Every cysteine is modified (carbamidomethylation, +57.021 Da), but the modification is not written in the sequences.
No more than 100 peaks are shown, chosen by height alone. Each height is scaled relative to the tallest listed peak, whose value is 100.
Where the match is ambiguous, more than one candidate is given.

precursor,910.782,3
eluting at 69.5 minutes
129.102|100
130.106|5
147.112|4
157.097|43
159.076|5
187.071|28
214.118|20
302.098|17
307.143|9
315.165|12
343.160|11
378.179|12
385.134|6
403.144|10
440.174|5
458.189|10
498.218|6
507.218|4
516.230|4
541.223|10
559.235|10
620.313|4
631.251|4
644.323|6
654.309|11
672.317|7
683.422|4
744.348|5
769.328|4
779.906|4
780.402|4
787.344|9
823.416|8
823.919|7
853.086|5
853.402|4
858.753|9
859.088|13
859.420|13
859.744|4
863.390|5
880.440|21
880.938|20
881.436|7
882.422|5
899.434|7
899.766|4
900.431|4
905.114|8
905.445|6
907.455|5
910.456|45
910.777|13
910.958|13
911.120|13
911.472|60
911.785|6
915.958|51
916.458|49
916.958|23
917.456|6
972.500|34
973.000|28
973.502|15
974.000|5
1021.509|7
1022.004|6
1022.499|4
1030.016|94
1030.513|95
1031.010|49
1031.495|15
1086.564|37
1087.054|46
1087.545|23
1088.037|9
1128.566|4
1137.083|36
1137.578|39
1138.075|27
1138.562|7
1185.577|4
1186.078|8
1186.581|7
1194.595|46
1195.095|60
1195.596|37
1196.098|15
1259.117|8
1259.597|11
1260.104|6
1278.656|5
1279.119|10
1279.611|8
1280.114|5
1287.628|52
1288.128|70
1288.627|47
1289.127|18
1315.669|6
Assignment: GVGEDTIDIANSSRPINKNELEACK, 0.99
Modifications: only the fixed ones; Formula: C112H188N34O43S; Monoisotopic mass: 2729.3290 Da; Neutral mass: 2729.324 Da; Order not fixed by the main ion series: G1-V2, S13-R14, P15-K18, N19-E20
Ions assigned: 129.102 -> a2, 1030.513 -> y18++ M+1, 1030.016 -> y18++, 1288.128 -> y23++ M+1, 1195.095 -> y21++ M+1, 1287.628 -> y23++, 915.958 -> y16++, 1031.010 -> y18++ M+2, 916.458 -> y16++ M+1, 1288.627 -> y23++ M+2, 1194.595 -> y21++, 157.097 -> b2, 1137.578 -> y20++ M+1, 1086.564 -> y19++, 1195.596 -> y21++ M+2, 1137.083 -> y20++, 972.500 -> y17++, 973.000 -> y17++ M+1, 187.071 -> internal GE, 1138.075 -> y20++ M+2, 916.958 -> y16++ M+2, 880.440 -> y15++, 880.938 -> y15++ M+1, 214.118 -> b3, 1289.127 -> y23++ M+3, 302.098 -> internal GED, 1196.098 -> y21++ M+3, 973.502 -> y17++ M+2, 859.088 -> y23+++ M+1, 859.420 -> y23+++ M+2, 910.777 -> precursor+++, 378.179 -> y3, 315.165 -> a4, 343.160 -> b4, 654.309 -> b7-H2O, 458.189 -> b5, 541.223 -> b6-H2O, 559.235 -> b6, 1279.119 -> y23-NH3++, 403.144 -> internal GEDT, 307.143 -> y2, 787.344 -> b8, 858.753 -> y23+++, 823.416 -> y14++, 1279.611 -> y23-NH3++ M+1, 1259.117 -> y22++, 1186.078 -> y21-NH3++, 905.114 -> precursor-NH3+++, 881.436 -> y15++ M+2, 1021.509 -> y18-NH3++, 823.919 -> y14++ M+1, 1186.581 -> y21-NH3++ M+1, 672.317 -> b7, 917.456 -> y16++ M+3, 1022.004 -> y18-NH3++ M+1, 905.445 -> precursor-NH3+++ M+1, 1315.669 -> y11, 644.323 -> a7, 863.390 -> y7, 159.076 -> internal GE-CO, 130.106 -> a2 M+1, 907.455 -> y16-NH3++, 440.174 -> b5-H2O, 1280.114 -> y23-NH3++ M+2, 974.000 -> y17++ M+3, 882.422 -> b9-H2O, 147.112 -> y1, 769.328 -> b8-H2O, 507.218 -> y4, 1185.577 -> y21-H2O++, 620.313 -> y5, 779.906 -> y13++, 780.402 -> y13++ M+1, 1128.566 -> y20-NH3++, 1022.499 -> y18-NH3++ M+2

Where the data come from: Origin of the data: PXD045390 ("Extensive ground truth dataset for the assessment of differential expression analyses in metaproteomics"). Proteins were cut into peptides with trypsin. The instrument in this experiment was Orbitrap Exploris 480; ions were fragmented by HCD.